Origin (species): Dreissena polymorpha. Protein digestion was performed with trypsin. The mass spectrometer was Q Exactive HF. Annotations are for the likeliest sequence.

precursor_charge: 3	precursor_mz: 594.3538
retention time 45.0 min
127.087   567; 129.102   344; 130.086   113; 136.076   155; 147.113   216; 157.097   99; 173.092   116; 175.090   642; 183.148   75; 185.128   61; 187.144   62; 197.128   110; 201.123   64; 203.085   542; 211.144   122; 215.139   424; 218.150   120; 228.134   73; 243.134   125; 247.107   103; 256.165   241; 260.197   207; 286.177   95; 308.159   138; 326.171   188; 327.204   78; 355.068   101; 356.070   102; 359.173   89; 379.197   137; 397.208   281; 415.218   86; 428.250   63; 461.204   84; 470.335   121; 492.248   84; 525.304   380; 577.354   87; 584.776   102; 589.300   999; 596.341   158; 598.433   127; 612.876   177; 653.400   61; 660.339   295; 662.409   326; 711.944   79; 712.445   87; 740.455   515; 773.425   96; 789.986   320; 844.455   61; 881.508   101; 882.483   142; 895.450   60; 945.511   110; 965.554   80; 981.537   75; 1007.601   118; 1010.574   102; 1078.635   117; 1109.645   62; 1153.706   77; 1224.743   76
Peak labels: [(129.102, "y1-H2O+"), (130.086, "y1-NH3+"), (147.113, "y1+"), (175.090, "a2+"), (187.144, "y3++"), (203.085, "b2+"), (228.134, "internal VAG"), (256.165, "internal VGV"), (260.197, "y2+"), (327.204, "internal GVVA"), (359.173, "b4+"), (470.335, "y4+"), (577.354, "y11++"), (598.433, "y5+"), (612.876, "y12++"), (653.400, "y13-H2O++"), (662.409, "y13++"), (711.944, "y14++"), (712.445, "y14++ 13C"), (740.455, "y15++"), (789.986, "y16++"), (1153.706, "y11+"), (1224.743, "y12+")]
Possible sequences:
1. AMVGVVAGGGRIDKPILK (99%)
Mods: none
Formula: C79H141N23O21S
Calculated mass: 1780.0393 Da
Error: +0.1 ppm
Share of listed intensity explained: 42%
Backbone bonds with an ion: 11 of 17
Taxon: Dreissena polymorpha
Precursor neutral mass: 1780.040 Da
Order not fixed by the main ion series: A1-M2, G8-D13
Probable second peptide in the scan: EITALAPPTM[+15.9949]K (2+), giving b2+ 243.134, b4+ 415.218, y4+ 492.248, y5+ 589.300, y6+ 660.339, y7+ 773.425, y8+ 844.455, y9+ 945.511